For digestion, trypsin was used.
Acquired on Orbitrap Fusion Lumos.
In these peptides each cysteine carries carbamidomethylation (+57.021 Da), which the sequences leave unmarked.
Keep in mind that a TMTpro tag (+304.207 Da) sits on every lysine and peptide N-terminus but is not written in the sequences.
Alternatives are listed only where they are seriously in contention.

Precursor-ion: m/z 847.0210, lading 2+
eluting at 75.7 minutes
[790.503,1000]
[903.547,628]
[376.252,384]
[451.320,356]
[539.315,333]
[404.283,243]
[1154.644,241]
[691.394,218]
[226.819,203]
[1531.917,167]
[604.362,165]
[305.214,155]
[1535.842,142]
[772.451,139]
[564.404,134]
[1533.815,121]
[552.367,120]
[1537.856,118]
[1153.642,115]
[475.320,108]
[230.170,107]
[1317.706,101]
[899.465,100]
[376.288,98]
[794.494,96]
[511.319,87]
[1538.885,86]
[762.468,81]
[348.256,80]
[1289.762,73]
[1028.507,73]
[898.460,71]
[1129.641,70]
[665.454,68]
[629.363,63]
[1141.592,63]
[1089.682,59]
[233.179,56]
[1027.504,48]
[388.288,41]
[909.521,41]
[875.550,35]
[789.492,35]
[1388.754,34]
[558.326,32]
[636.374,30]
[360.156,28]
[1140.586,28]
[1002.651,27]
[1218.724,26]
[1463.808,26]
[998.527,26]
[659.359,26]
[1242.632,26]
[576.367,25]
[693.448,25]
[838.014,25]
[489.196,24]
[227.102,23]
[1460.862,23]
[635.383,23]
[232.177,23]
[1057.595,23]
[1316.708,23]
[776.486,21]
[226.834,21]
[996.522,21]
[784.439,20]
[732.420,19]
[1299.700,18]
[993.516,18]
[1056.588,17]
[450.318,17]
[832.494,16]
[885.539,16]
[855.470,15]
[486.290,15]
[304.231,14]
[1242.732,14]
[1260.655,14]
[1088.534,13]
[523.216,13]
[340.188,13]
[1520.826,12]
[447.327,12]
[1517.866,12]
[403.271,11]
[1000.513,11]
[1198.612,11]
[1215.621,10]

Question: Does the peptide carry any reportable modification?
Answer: No, there is none to report.

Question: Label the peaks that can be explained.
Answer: y1 451.320, y2 564.404, y3 693.448, y4 790.503, y6 1002.651, y7 1089.682, y8 1218.724, y9 1289.762, b1 404.283, b2 475.320, b3 604.362, b4 691.394, b6 903.547, b8 1129.641, b9 1242.732, y9-H2O++ 636.374, b5-H2O 772.451, b6-H2O 885.539, a1 376.288, a2 447.327, a3 576.367, a6 875.550, prec-H2O++ 838.014, internal PE 227.102, internal IPE 340.188, tag ion 305.214

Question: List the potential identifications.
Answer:
* VAESVIPEIK, 0.99
Probable co-eluting peptide: AYPFDELTK (2+), giving b2 539.315, y2 552.367, y3 665.454, y4 794.494, b5 898.460, y5 909.521, b6 1027.504, y6 1056.588, b7 1140.586, y7 1153.642, y8 1316.708